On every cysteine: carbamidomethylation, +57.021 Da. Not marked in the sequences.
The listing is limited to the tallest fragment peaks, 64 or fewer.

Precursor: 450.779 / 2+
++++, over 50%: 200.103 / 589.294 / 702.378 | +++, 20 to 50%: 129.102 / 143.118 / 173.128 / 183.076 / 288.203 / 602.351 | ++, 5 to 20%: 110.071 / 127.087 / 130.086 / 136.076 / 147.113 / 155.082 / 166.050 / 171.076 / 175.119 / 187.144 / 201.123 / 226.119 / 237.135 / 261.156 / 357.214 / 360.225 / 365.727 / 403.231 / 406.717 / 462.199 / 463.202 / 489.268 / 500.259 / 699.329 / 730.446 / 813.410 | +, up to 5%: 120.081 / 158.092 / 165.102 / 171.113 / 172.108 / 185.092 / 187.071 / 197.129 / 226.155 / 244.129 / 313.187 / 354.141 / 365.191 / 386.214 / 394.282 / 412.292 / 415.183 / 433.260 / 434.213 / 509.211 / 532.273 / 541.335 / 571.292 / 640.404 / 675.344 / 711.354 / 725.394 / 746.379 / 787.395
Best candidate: GLKLEVNK [very strong]
Modifications: none
Elemental formula: C40H73N11O12
Calculated monoisotopic mass: 899.5440 Da
Intensity explained: 26%
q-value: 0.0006
From protein: Metalloproteinase inhibitor 3 (TIMP3, P35625)
Position in protein: 92-99
Measured neutral mass: 899.543 Da
Marked peaks: 147.11 y1; 261.16 y2; 360.23 y3; 489.27 y4; 602.35 y5; 730.45 y6; 365.73 y6++; 171.11 b2; 412.29 b4; 541.34 b5; 640.40 b6; 129.10 y1-H2O; 130.09 y1-NH3; 244.13 y2-NH3; 357.21 y6-NH3++; 394.28 b4-H2O; 143.12 a2

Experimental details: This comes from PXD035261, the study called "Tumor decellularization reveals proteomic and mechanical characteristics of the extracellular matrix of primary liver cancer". This sample is of Homo sapiens origin. Digestion of the proteins employed trypsin. Peptides were fragmented with HCD and the spectra were recorded on Orbitrap Fusion Lumos.